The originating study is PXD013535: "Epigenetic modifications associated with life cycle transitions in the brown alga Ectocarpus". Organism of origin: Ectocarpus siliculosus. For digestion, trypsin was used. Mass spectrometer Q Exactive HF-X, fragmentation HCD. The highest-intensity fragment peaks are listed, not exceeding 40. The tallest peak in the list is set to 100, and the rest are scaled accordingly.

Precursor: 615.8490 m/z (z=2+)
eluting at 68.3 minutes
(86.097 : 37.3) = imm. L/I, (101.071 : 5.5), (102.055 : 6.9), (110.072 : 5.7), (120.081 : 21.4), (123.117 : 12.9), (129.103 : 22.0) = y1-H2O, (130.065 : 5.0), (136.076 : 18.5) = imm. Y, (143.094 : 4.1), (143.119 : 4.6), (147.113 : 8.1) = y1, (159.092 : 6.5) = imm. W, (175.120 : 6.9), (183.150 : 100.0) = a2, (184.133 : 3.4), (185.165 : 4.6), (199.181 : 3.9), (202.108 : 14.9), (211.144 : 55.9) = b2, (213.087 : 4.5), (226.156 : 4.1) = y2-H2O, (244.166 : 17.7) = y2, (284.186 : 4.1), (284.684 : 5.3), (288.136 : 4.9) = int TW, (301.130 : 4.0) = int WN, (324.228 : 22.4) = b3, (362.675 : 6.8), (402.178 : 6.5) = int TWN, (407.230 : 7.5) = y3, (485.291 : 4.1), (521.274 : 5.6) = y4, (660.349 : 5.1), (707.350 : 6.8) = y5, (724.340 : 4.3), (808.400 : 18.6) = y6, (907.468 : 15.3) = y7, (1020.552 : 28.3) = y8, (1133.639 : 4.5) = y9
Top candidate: PILVTWNYPK - high, 99%
Chemical formula: C61H91N13O14; Calculated mass: 1229.6808 Da; Precursor error: +2.1 ppm; Share of listed intensity explained: 75%; Bonds covered: 9 of 9; Taxon: Ectocarpus siliculosus; Cleavage: one end was not made by the enzyme